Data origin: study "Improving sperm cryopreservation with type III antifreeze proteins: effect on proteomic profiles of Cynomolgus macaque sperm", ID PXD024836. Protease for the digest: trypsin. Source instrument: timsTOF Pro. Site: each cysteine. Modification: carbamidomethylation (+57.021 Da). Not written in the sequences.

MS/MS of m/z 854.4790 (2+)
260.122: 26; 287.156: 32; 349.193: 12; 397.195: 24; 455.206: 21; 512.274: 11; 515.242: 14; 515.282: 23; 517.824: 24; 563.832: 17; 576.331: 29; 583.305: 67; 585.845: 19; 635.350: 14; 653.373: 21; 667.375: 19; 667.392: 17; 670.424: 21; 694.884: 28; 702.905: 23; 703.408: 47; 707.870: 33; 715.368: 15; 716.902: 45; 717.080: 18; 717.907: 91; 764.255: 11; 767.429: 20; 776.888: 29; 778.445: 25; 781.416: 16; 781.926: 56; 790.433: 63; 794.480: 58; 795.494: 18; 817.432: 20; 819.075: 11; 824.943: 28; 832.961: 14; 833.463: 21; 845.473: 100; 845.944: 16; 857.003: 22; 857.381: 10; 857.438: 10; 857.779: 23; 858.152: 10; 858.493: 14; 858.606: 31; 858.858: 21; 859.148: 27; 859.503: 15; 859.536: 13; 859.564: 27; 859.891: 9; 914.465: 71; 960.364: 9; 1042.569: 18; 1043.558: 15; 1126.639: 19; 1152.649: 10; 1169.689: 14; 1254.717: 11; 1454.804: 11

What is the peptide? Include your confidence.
{"RPTTPIKPPHAHVEK": "near certain, 99%"}

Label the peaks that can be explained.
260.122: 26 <none>; 287.156: 32 <none>; 349.193: 12 <none>; 397.195: 24 <none>; 455.206: 21 <none>; 512.274: 11 <y4>; 515.242: 14 <none>; 515.282: 23 <none>; 517.824: 24 <none>; 563.832: 17 <none>; 576.331: 29 <none>; 583.305: 67 <y5>; 585.845: 19 <none>; 635.350: 14 <none>; 653.373: 21 <none>; 667.375: 19 <b12++>; 667.392: 17 <none>; 670.424: 21 <none>; 694.884: 28 <none>; 702.905: 23 <none>; 703.408: 47 <none>; 707.870: 33 <none>; 715.368: 15 <none>; 716.902: 45 <b13++>; 717.080: 18 <none>; 717.907: 91 <none>; 764.255: 11 <none>; 767.429: 20 <y14-H2O++>; 776.888: 29 <none>; 778.445: 25 <none>; 781.416: 16 <b14++>; 781.926: 56 <none>; 790.433: 63 <none>; 794.480: 58 <b7>; 795.494: 18 <none>; 817.432: 20 <y7>; 819.075: 11 <none>; 824.943: 28 <none>; 832.961: 14 <none>; 833.463: 21 <none>; 845.473: 100 <parent-H2O++>; 845.944: 16 <none>; 857.003: 22 <none>; 857.381: 10 <none>; 857.438: 10 <none>; 857.779: 23 <none>; 858.152: 10 <none>; 858.493: 14 <none>; 858.606: 31 <none>; 858.858: 21 <none>; 859.148: 27 <none>; 859.503: 15 <none>; 859.536: 13 <none>; 859.564: 27 <none>; 859.891: 9 <none>; 914.465: 71 <y8>; 960.364: 9 <none>; 1042.569: 18 <y9>; 1043.558: 15 <none>; 1126.639: 19 <none>; 1152.649: 10 <none>; 1169.689: 14 <none>; 1254.717: 11 <none>; 1454.804: 11 <y13>

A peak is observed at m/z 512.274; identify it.
That's y4 at m/z 512.274, in other words the last 4 residues (HVEK), charge 1+.

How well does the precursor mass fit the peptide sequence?
The expected m/z is 854.4863, making the error -8.5 ppm.

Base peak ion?
The signal at m/z 845.473 corresponds to parent-H2O++, namely the whole peptide after loss of water.

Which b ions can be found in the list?
b7, b12, b13 and b14.